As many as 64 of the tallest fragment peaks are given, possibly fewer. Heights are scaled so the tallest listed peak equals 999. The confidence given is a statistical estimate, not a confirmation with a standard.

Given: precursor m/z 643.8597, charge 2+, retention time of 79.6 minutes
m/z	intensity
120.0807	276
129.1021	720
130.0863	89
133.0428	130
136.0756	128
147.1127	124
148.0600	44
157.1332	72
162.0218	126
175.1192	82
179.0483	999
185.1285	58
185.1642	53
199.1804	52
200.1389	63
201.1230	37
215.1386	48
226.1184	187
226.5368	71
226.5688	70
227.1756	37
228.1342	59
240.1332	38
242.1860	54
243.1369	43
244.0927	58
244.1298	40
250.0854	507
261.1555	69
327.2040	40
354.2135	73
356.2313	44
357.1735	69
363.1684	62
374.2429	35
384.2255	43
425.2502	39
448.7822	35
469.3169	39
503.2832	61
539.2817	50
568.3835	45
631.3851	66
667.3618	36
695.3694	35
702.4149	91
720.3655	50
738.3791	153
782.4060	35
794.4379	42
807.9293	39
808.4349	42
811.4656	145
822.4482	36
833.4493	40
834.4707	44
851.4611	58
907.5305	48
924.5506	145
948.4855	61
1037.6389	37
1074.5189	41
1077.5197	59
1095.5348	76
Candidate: IKNIVNEILAC[+57.0215]
Posterior probability: 0.99
Mods: carbamidomethylation on C11
Calculated mass: 1285.7064 Da
Precursor mass error: -1.2 ppm
Matched intensity: 38%
Backbone bonds with an ion: 8 of 10
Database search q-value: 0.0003
Protein: Phosphomannomutase (Ferpe_0261, H9UA64)
Protein positions: 473-483
Precursor neutral mass: 1285.705 Da
Order not shown by the fragments: I1-K2, N6-E7
Fragment matches:
120.0807	276	unknown
129.1021	720	unknown
130.0863	89	unknown
133.0428	130	C(cam) immonium
136.0756	128	unknown
147.1127	124	unknown
148.0600	44	unknown
157.1332	72	unknown
162.0218	126	unknown
175.1192	82	unknown
179.0483	999	y1
185.1285	58	unknown
185.1642	53	unknown
199.1804	52	unknown
200.1389	63	unknown
201.1230	37	unknown
215.1386	48	unknown
226.1184	187	unknown
226.5368	71	unknown
226.5688	70	unknown
227.1756	37	unknown
228.1342	59	unknown
240.1332	38	unknown
242.1860	54	b2
243.1369	43	unknown
244.0927	58	unknown
244.1298	40	unknown
250.0854	507	y2
261.1555	69	unknown
327.2040	40	internal NIV
354.2135	73	unknown
356.2313	44	b3
357.1735	69	internal NEI
363.1684	62	y3
374.2429	35	unknown
384.2255	43	unknown
425.2502	39	unknown
448.7822	35	unknown
469.3169	39	b4
503.2832	61	unknown
539.2817	50	unknown
568.3835	45	b5
631.3851	66	unknown
667.3618	36	unknown
695.3694	35	unknown
702.4149	91	unknown
720.3655	50	unknown
738.3791	153	unknown
782.4060	35	unknown
794.4379	42	b7-NH3
807.9293	39	unknown
808.4349	42	unknown
811.4656	145	b7
822.4482	36	unknown
833.4493	40	unknown
834.4707	44	unknown
851.4611	58	unknown
907.5305	48	b8-NH3
924.5506	145	b8
948.4855	61	unknown
1037.6389	37	b9
1074.5189	41	unknown
1077.5197	59	unknown
1095.5348	76	unknown

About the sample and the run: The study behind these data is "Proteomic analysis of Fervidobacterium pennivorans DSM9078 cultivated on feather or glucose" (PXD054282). Organism of origin: Fervidobacterium pennivorans DSM 9078. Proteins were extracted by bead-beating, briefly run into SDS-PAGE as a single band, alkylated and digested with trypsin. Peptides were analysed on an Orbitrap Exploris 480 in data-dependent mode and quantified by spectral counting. Experimental condition: strain: DSM 9078; genome: CP003260. The digestion used trypsin. Measured on Orbitrap Exploris 480.